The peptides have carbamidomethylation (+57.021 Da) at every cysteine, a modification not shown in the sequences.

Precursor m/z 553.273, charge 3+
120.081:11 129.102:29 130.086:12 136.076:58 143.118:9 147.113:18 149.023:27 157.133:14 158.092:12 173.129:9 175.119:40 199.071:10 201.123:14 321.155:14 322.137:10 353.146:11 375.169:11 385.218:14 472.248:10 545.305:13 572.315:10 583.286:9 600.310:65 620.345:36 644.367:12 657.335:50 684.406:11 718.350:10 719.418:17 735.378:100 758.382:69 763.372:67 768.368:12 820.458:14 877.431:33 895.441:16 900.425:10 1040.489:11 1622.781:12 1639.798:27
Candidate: RLDSAGYHTGYVYR, 0.99
Chemical formula: C74H108N22O22
From protein: Adducin related protein (G4V7X9)
Position in protein: 389-402
Species: Schistosoma mansoni
Measured neutral mass: 1656.797 Da
Order not fixed by the main ion series: R1-D3, A5-G6, G10-Y13
Interpreted peaks: 136.08 [Y immonium]; 158.09 [y1-NH3+]; 175.12 [y1+]; 321.16 [y2-NH3+]; 322.14 [int TGY]; 385.22 [b3+]; 472.25 [b4+]; 572.32 [a6+]; 583.29 [b6-NH3+]; 600.31 [b6+]; 657.34 [y5+]; 735.38 [a7+]; 758.38 [y6+]; 763.37 [b7+]; 877.43 [y7-H2O+]; 895.44 [y7+]; 900.43 [b8+]; 1040.49 [b10-H2O+]

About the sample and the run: Sample: Schistosoma mansoni. Sample details: material: male head; time: adult, 45 days after mouse infection; sex: male. Proteins were subjected to digestion with trypsin.